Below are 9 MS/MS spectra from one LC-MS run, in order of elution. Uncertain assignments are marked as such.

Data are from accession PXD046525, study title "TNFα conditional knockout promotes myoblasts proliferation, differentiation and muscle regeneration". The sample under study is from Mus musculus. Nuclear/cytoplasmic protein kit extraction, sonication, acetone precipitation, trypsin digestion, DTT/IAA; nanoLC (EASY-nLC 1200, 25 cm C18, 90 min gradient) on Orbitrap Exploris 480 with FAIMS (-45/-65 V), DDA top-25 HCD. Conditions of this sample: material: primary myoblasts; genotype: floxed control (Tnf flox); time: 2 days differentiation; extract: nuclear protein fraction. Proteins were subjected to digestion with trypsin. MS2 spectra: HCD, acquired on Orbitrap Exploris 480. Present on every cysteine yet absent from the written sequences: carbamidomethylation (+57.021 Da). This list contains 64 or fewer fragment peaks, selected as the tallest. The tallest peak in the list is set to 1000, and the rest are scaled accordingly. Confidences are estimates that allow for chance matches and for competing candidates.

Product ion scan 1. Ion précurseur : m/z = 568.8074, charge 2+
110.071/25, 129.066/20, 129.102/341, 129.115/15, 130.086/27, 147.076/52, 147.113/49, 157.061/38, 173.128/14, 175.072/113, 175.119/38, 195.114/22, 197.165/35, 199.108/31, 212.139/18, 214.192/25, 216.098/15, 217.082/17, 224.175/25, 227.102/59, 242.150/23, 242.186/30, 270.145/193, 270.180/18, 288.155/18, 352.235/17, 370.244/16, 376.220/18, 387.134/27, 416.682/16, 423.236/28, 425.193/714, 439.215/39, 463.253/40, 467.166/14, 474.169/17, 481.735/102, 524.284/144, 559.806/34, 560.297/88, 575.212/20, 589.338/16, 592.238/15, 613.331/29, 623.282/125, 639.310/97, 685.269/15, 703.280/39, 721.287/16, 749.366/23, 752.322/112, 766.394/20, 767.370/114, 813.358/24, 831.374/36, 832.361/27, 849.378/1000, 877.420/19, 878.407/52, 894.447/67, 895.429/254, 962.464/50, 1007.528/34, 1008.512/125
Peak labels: [(175.12, "y1 +R"), (423.24, "y3 +FT"), (524.28, "y4 +T"), (639.31, "y5 +N[Deamidated]"), (767.37, "y6 +Q"), (895.43, "y7 +Q"), (1008.51, "y8 +I"), (242.19, "b2 +KI"), (370.24, "b3 +Q"), (613.33, "b5 +QN[Deamidated]"), (749.37, "y6-H2O"), (877.42, "y7-H2O"), (878.41, "y7-NH3"), (439.22, "y7-H2O++"), (224.18, "b2-H2O"), (352.24, "b3-H2O"), (214.19, "a2"), (559.81, "prec-H2O++"), (560.30, "prec-NH3++"), (129.12, "immonium R")]
Matches:
- KIQQN[Deamidated]TFTR: secure, 99%

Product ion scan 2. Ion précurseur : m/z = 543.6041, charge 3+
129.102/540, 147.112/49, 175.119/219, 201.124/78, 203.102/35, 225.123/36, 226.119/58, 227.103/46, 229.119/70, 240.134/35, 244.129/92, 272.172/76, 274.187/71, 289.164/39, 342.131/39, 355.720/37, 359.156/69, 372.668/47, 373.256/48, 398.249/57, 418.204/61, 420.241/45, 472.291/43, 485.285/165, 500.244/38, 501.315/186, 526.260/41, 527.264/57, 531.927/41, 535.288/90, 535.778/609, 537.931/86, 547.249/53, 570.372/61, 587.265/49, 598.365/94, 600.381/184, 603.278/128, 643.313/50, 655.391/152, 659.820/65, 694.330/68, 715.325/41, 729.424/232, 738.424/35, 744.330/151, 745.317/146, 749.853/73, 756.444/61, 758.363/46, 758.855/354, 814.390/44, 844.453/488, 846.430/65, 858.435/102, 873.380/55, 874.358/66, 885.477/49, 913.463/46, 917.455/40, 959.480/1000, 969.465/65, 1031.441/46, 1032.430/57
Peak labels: [(175.12, "y1 +R"), (289.16, "y2 +N"), (418.20, "y3 +E"), (547.25, "y4 +E"), (744.33, "y6 +NT[Dehydrated]"), (372.67, "y6++"), (873.38, "y7 +E"), (1031.44, "y9 +GT"), (398.25, "b3 +RLQ"), (485.29, "b4 +S"), (598.37, "b5 +I"), (655.39, "b6 +G"), (756.44, "b7 +T"), (885.48, "b8 +E"), (738.42, "b7-H2O"), (570.37, "a5"), (537.93, "prec-NH3+++")]
Matches:
- RLQSIGTENT[Dehydrated]EENR: probable, 85%

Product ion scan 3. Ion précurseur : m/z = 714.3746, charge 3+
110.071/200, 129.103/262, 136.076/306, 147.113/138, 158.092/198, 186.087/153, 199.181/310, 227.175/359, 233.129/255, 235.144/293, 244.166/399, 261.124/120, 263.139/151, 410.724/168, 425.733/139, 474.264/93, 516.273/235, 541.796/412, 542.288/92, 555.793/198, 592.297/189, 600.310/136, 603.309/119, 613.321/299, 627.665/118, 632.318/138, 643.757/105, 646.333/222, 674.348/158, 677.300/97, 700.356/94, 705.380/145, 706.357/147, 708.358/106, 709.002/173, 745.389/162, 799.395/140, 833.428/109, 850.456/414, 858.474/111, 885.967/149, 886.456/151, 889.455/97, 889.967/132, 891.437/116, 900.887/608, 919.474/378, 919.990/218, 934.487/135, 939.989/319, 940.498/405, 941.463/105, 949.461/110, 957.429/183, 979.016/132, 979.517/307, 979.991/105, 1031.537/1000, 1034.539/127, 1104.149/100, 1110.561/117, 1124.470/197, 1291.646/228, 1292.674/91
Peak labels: [(147.11, "y1 +K"), (592.30, "y5"), (705.38, "y6 +I"), (833.43, "y7 +Q"), (934.49, "y8 +T"), (1031.54, "y9 +P"), (516.27, "y9++"), (1291.65, "y11 +PY"), (646.33, "y11++"), (889.46, "y15++"), (939.99, "y16++ +T"), (263.14, "b2 +VY"), (600.31, "b5 +THV"), (850.46, "b7 +LH"), (425.73, "b7++"), (474.26, "b8++ +P"), (1110.56, "b9 +Y"), (555.79, "b9++"), (889.97, "b15++"), (129.10, "y1-H2O"), (706.36, "y12-NH3++"), (235.14, "a2"), (708.36, "prec-H2O+++"), (110.07, "immonium H"), (136.08, "immonium Y"), (940.50, "y16++ 13C")]
Matches:
- VYTHVLHPYPTQITQSEK: secure, 99%

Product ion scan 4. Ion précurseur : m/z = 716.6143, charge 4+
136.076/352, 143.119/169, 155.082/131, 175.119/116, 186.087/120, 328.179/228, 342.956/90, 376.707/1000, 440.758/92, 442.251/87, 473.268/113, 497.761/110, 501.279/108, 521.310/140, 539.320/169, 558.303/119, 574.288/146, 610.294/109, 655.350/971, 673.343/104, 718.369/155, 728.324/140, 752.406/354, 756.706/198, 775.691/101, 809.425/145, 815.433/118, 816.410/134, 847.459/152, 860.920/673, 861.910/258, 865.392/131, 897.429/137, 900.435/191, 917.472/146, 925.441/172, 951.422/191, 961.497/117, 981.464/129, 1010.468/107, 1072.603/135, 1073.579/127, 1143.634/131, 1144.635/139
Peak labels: [(175.12, "y1 +R"), (501.28, "y5"), (558.30, "y6 +G"), (655.35, "y7 +P"), (328.18, "y7++"), (752.41, "y8 +P"), (376.71, "y8++"), (809.43, "y9 +G"), (718.37, "y16++"), (860.92, "y19++ +P[Oxidation]GD"), (574.29, "y19+++"), (756.71, "y26+++"), (539.32, "b6"), (847.46, "b10"), (1143.63, "b14"), (521.31, "b6-H2O"), (143.12, "a2"), (155.08, "int GP"), (1144.64, "b14 13C")]
Matches:
- GLTGPIGPPGPAGAP[Oxidation]GDKGEAGPSGPPGPTGAR: outside chance, 35%

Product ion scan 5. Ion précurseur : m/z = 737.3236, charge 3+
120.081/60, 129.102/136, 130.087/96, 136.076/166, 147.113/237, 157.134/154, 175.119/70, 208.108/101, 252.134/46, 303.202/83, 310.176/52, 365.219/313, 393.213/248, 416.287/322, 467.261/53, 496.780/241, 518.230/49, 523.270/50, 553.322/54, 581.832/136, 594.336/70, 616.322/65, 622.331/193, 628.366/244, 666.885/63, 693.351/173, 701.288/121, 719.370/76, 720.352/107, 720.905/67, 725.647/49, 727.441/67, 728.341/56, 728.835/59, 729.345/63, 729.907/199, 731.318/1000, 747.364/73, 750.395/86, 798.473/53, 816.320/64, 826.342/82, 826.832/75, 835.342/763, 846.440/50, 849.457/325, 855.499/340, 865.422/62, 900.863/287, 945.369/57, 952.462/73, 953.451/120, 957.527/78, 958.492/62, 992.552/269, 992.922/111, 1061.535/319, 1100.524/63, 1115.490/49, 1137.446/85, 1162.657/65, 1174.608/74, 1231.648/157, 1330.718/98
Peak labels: [(147.11, "y1 +K"), (310.18, "y2 +Y"), (701.29, "y6"), (816.32, "y7 +D"), (1137.45, "y10 +GLE[Cation:Na]"), (835.34, "y15++"), (900.86, "y16++ +M"), (992.92, "y18++ +AI"), (129.10, "y1-H2O"), (130.09, "y1-NH3"), (826.34, "y15-H2O++"), (826.83, "y15-NH3++"), (208.11, "b2-H2O"), (393.21, "b4-NH3"), (523.27, "b5-H2O"), (731.32, "prec-H2O+++"), (136.08, "immonium Y")]
Matches:
- QPAIMPGQSYGLEDGSCSYK with a sodium ion in place of a proton (+21.982 Da); the site is not settled: uncertain, 40%

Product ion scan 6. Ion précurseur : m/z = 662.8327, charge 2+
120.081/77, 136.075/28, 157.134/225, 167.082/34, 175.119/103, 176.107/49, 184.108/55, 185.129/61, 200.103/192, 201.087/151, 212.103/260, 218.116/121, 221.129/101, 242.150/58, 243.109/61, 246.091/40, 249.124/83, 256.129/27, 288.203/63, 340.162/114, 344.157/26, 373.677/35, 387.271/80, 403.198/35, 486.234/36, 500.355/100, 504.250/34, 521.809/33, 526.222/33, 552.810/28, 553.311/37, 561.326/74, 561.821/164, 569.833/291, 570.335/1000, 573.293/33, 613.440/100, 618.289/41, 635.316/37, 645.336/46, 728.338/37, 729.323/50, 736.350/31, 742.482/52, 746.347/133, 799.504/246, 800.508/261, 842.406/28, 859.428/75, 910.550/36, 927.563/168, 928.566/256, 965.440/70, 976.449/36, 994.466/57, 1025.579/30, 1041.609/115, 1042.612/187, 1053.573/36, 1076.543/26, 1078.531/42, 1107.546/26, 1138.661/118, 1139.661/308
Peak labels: [(218.12, "y2 +QA"), (573.29, "y5 +NQI"), (1076.54, "y10"), (249.12, "b2 +FT"), (403.20, "b4 +PG"), (504.25, "b5 +T"), (994.47, "b9"), (1107.55, "b10 +I"), (200.10, "y2-H2O"), (201.09, "y2-NH3"), (486.23, "b5-H2O"), (976.45, "b9-H2O"), (221.13, "a2"), (120.08, "immonium F")]
Matches:
- FTPGTFTNQIQA: probable, 85%

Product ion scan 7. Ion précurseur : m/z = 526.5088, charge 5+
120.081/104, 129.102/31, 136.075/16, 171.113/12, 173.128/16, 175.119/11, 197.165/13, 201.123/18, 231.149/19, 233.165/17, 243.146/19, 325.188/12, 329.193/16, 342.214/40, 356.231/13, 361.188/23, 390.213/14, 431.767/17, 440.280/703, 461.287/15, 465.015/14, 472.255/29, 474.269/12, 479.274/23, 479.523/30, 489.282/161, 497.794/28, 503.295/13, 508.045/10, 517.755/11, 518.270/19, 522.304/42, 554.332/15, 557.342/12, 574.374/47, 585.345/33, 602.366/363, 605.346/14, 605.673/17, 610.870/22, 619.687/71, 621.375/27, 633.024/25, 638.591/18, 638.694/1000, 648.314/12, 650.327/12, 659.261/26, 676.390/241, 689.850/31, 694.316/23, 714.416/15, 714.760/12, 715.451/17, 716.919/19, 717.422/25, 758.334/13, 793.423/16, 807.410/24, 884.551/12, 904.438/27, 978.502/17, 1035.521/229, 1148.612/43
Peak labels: [(175.12, "y1 +R"), (329.19, "y3 +PG"), (356.23, "y6++ +ILR"), (440.28, "y8++ +PA"), (497.79, "y9++ +D"), (554.33, "y10++ +I"), (716.92, "y13++ +PDI"), (619.69, "y17+++"), (638.69, "y18+++ +G"), (676.39, "y19+++ +I"), (243.15, "b2 +KN"), (342.21, "b3 +V"), (489.28, "b4 +F"), (602.37, "b5 +I"), (715.45, "b6 +I"), (431.77, "y8-NH3++"), (325.19, "b3-NH3"), (472.26, "b4-NH3"), (585.35, "b5-NH3"), (461.29, "a4"), (574.37, "a5"), (171.11, "int IG"), (361.19, "int NVF"), (474.27, "int NVFI"), (120.08, "immonium F"), (717.42, "y13++ 13C")]
Matches:
- KNVFIIGAT[Dehydrated]NRPDIIDPAILRPGR: favoured, 80%

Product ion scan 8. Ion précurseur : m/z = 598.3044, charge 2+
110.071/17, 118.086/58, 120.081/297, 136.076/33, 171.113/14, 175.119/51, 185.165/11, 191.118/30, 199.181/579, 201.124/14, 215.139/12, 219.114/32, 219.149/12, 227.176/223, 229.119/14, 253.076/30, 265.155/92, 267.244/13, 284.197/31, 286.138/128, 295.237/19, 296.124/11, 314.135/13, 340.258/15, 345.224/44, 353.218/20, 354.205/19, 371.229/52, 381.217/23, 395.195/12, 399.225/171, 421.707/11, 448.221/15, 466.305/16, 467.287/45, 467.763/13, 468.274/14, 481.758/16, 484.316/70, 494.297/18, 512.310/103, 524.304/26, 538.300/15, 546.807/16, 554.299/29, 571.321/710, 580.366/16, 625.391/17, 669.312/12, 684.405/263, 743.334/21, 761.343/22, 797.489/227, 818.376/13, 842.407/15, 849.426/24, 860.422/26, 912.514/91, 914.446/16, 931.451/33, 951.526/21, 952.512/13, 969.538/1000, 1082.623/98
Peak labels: [(118.09, "y1 +V"), (265.16, "y2 +F"), (171.11, "b2 +IG"), (448.22, "b4 +YN"), (761.34, "b7 +PDT"), (860.42, "b8 +V"), (931.45, "b9 +A"), (743.33, "b7-H2O"), (842.41, "b8-H2O"), (120.08, "immonium F"), (136.08, "immonium Y")]
Matches:
- IGYNPDTVAFV: probable, 90%

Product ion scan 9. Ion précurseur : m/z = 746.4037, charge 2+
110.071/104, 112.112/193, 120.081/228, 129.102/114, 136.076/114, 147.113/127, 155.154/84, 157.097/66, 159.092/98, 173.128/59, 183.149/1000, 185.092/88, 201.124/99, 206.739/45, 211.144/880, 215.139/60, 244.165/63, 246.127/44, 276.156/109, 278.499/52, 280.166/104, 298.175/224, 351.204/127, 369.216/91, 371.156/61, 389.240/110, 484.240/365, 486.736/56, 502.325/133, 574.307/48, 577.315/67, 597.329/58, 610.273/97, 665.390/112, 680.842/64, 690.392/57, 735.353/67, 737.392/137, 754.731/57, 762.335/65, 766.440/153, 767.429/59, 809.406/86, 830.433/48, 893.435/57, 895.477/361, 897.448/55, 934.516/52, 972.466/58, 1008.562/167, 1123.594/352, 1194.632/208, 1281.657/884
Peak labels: [(147.11, "y1 +K"), (276.16, "y2 +E"), (389.24, "y3 +L"), (502.33, "y4 +L"), (665.39, "y5 +Y"), (766.44, "y6 +T"), (895.48, "y7 +E"), (1008.56, "y8 +I"), (1123.59, "y9 +D"), (1194.63, "y10 +A"), (1281.66, "y11 +S"), (211.14, "b2 +[Delta:H(2)C(2)]-LA"), (298.18, "b3 +S"), (369.22, "b4 +A"), (484.24, "b5 +D"), (597.33, "b6 +I"), (129.10, "y1-H2O"), (280.17, "b3-H2O"), (351.20, "b4-H2O"), (809.41, "b8-H2O"), (972.47, "b9-H2O"), (112.11, "a1"), (183.15, "a2"), (737.39, "prec-H2O++"), (136.08, "immonium Y")]
Matches:
- [Delta:H(2)C(2)]-LASADIETYLLEK: probable, 85%